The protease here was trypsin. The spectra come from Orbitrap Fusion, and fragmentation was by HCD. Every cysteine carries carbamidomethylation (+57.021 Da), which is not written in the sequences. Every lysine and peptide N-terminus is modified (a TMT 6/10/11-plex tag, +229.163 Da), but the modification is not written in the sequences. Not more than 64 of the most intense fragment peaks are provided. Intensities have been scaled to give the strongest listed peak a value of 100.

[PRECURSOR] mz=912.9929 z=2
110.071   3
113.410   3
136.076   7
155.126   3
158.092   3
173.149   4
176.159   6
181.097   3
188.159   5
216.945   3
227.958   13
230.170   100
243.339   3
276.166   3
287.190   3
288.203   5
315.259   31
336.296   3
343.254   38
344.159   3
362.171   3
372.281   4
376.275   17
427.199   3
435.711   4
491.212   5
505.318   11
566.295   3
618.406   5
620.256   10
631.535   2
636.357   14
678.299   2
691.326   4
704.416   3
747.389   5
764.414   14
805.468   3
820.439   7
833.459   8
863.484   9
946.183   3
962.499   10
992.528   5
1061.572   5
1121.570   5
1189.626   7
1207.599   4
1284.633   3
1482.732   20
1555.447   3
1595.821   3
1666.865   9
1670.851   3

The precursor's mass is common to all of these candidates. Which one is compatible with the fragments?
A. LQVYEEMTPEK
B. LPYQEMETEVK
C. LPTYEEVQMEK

The peptide is LPTYEEVQMEK (C). Compare the matched b and y ions: 4 for A, 3 for B and 15 for C.

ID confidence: 0.99
Fragment ions: immonium Y (136.076), tag ion (230.170), a1 (315.259), b1 (343.254), int. PTY-H2O (344.159), int. PTY (362.171), y1 (376.275), int. PTYE (491.212), y2 (505.318), int. PTYEE (620.256), y3 (636.357), b4 (704.416), y4-NH3 (747.389), y4 (764.414), a5 (805.468), b5 (833.459), y5 (863.484), b6 (962.499), y6 (992.528), b7 (1061.572), y7 (1121.570), b8 (1189.626), y8 (1284.633), y10 (1482.732)